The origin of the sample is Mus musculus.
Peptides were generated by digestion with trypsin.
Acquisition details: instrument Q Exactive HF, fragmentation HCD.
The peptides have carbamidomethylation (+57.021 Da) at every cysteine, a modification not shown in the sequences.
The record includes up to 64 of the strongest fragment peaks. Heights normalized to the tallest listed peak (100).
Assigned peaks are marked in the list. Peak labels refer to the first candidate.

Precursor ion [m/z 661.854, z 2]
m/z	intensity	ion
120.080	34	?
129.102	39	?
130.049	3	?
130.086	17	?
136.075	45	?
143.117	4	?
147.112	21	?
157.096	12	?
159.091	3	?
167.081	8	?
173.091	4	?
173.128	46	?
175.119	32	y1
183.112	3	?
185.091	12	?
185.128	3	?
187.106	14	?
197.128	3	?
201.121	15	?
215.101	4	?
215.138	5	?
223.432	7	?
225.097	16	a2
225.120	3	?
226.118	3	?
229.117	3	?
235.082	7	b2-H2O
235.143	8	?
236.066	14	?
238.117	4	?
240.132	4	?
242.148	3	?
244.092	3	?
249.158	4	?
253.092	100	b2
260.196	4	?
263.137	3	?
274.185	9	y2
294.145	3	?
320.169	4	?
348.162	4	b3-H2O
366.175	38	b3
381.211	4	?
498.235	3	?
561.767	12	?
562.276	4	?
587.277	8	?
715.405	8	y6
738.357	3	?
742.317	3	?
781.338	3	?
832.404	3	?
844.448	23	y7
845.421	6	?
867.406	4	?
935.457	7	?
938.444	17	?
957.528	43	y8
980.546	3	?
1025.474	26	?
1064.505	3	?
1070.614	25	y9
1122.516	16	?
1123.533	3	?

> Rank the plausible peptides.
DHIIEALQEVR (0.99)
Probable co-eluting peptide: TVPSAEELDSFK (2+, m/z 661.82): y1 147.112, b2 201.121, y3 381.211, y7 867.406, y8 938.444, y9 1025.474